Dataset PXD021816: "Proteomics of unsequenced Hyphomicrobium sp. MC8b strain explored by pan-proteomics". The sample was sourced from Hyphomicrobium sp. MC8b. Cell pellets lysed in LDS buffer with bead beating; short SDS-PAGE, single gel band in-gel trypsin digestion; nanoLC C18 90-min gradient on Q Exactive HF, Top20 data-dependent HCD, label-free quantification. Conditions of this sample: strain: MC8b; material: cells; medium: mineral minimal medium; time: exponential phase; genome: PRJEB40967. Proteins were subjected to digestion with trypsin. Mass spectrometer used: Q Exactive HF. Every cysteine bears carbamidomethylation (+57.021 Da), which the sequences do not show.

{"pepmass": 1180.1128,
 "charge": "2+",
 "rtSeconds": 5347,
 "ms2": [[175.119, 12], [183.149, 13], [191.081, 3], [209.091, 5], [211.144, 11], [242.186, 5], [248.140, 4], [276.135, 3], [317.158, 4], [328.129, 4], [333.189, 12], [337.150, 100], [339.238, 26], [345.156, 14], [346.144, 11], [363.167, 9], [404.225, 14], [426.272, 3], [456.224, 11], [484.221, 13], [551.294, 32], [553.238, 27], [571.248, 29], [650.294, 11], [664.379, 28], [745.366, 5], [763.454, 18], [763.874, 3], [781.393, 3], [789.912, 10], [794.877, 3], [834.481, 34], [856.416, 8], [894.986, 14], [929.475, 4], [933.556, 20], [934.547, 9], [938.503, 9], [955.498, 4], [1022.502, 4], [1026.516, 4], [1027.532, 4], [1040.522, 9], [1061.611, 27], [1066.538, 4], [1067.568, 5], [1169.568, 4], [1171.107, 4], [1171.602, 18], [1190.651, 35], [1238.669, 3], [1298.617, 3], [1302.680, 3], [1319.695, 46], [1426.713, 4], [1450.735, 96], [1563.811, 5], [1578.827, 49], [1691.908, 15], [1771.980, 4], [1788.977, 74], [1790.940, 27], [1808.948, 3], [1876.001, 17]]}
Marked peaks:
175.119  y1
183.149  internal-PL-CO
191.081  b2-H2O
209.091  b2
211.144  internal-PL
242.186  internal-LK
248.140  internal-QF-CO
276.135  internal-QF
333.189  y3
337.150  b3
339.238  internal-PLK
345.156  internal-QFS-H2O
363.167  internal-QFS
404.225  y4
426.272  internal-SPLK
456.224  a4
484.221  b4
551.294  y5
553.238  b5-H2O
571.248  b5
650.294  b6-H2O
664.379  y6
763.454  y7
781.393  b7
789.912  y14^2
834.481  y8
894.986  y16^2
933.556  y9
938.503  y17^2
1022.502  b9-H2O
1040.522  b9
1061.611  y10
1169.568  b10
1171.107  precursor-H2O^2
1171.602  precursor-NH3^2
1190.651  y11
1298.617  b11
1302.680  y12-NH3
1319.695  y12
1450.735  y13
1578.827  y14
1691.908  y15
1788.977  y16
1876.001  y17
Potential peptides:
1. (-17.03)-QPQFSPLKMEEQVAVIFAGTR | secure
Elemental formula: C107H167N27O31S
Calculated mass: 2358.2042 Da
Precursor mass error: +2.9 ppm
Backbone bonds with an ion: 18 of 20
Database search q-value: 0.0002
Residues the ladder does not order: Q1-P2, G19-T20